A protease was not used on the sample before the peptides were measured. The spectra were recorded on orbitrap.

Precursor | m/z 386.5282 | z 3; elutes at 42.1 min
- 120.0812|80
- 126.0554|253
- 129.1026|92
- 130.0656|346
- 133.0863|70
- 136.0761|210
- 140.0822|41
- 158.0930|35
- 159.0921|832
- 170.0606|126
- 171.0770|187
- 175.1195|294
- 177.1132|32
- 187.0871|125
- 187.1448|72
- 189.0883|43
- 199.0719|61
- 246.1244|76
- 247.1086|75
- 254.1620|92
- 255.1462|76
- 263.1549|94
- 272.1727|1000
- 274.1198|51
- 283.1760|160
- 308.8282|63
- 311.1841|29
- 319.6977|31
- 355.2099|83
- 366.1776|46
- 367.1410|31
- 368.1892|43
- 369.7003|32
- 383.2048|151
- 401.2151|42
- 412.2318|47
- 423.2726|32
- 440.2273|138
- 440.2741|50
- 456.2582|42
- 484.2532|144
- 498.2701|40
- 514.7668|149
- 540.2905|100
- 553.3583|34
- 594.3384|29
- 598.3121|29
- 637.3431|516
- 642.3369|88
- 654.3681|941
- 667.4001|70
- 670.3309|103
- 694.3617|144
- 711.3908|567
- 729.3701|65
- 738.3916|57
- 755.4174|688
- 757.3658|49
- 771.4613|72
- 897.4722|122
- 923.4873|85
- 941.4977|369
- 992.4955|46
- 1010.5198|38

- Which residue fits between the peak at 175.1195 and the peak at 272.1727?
  The interval measures 97.0532 and matches proline (P), residue mass 97.0528.

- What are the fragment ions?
  175.1195: y1 +R, 272.1727: y2 +P, 401.2151: y3 +E, 654.3681: y5 +PR, 755.4174: y6 +T, 941.4977: y7 +W, 514.7668: y8^2 +S, 757.3658: b6, 158.0930: y1-NH3, 254.1620: y2-H2O, 255.1462: y2-NH3, 383.2048: y3-H2O, 540.2905: y4-NH3, 637.3431: y5-NH3, 738.3916: y6-NH3, 369.7003: y6-NH3^2, 923.4873: y7-H2O, 1010.5198: y8-H2O, 199.0719: b2-H2O, 189.0883: a2, 729.3701: a6, 246.1244: int(SW-CO), 274.1198: int(SW), 355.2099: int(TPR), 484.2532: int(TPRE), 159.0921: imm. W

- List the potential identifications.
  {"ESWTPREPR": "99%"}